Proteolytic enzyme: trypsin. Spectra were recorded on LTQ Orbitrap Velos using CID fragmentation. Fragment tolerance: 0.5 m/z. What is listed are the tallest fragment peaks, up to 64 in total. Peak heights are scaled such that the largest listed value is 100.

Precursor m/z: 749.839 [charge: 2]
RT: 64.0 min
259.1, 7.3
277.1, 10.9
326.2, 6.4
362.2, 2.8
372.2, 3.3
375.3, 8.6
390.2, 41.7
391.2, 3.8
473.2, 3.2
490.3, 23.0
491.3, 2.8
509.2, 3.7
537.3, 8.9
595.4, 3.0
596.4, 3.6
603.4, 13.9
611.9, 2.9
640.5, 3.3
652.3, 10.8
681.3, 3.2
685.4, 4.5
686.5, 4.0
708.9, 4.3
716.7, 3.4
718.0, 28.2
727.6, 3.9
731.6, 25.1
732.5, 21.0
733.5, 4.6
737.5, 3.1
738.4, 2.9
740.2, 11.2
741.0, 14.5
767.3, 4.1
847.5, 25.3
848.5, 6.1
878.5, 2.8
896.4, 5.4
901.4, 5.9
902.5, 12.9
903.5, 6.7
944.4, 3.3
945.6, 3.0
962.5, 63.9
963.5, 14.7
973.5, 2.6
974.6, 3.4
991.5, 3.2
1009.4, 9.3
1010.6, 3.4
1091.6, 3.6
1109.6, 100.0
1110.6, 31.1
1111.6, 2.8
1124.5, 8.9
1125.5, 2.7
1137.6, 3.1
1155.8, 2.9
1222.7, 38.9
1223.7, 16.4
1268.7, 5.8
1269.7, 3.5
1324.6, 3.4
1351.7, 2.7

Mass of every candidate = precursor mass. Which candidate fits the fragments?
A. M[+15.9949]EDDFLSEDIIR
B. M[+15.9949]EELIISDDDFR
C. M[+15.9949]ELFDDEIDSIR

M[+15.9949]ELFDDEIDSIR, choice C. Matched b and y ions by option: 7 for A, 6 for B and 19 for C.

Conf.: 0.99
Peaks accounted for:
259.1 → b(2)-H2O
277.1 → b(2)
362.2 → a(3)
372.2 → b(3)-H2O
375.3 → y(3)
390.2 → b(3)
391.2 → b(3) isotope
490.3 → y(4)
491.3 → y(4) isotope
509.2 → a(4)
537.3 → b(4)
603.4 → y(5)
611.9 → y(10)++
652.3 → b(5)
732.5 → y(6)
733.5 → y(6) isotope
741.0 → parent-H2O++
767.3 → b(6)
847.5 → y(7)
848.5 → y(7) isotope
878.5 → b(7)-H2O
896.4 → b(7)
944.4 → y(8)-H2O
962.5 → y(8)
963.5 → y(8) isotope
991.5 → b(8)-H2O
1009.4 → b(8)
1091.6 → y(9)-H2O
1109.6 → y(9)
1110.6 → y(9) isotope
1124.5 → b(9)
1125.5 → b(9) isotope
1222.7 → y(10)
1223.7 → y(10) isotope
1324.6 → b(11)
1351.7 → y(11)